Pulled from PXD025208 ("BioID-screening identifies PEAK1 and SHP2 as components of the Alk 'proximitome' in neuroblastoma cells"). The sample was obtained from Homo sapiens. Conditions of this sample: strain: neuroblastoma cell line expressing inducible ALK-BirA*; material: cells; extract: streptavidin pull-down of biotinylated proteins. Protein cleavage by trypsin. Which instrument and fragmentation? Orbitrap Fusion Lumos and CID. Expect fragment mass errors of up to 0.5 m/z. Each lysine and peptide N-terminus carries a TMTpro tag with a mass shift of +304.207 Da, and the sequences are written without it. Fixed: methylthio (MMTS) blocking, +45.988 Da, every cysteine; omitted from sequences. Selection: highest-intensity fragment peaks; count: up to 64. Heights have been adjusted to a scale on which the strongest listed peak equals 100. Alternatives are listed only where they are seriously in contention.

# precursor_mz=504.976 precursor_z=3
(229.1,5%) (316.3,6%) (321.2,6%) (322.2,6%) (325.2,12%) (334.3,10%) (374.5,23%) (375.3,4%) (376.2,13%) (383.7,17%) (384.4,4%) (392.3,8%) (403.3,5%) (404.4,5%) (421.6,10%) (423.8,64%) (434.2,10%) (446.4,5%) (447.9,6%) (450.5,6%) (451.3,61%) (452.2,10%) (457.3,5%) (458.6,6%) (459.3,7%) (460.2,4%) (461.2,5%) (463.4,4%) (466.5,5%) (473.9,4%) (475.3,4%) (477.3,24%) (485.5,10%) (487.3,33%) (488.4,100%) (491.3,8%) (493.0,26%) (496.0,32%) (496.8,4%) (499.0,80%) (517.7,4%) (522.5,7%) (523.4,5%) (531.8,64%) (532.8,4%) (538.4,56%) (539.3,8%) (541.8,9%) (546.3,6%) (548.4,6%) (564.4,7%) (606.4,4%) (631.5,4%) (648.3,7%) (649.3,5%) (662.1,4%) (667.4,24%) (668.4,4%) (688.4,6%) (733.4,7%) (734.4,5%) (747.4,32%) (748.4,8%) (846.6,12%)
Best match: TEIVVESK
Confidence in the match: high
Intensity explained: 62%; Cleavages seen: 5 of 7; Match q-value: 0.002; Organism: Homo sapiens; Neutral mass: 1511.906 Da
Labelled peaks: y3²⁺ (334.3); b4²⁺ (374.5); y4²⁺ (383.7); b5²⁺ (423.8); y1-NH3 (434.2); y1 (451.3); y1 M+1 (452.2); b6²⁺ (488.4); precursor-H2O³⁺ (499.0); b7²⁺ (531.8); y2 (538.4); y2 M+1 (539.3); b3 (648.3); y3 (667.4); y3 M+1 (668.4); b4 (747.4); b4 M+1 (748.4); b5 (846.6)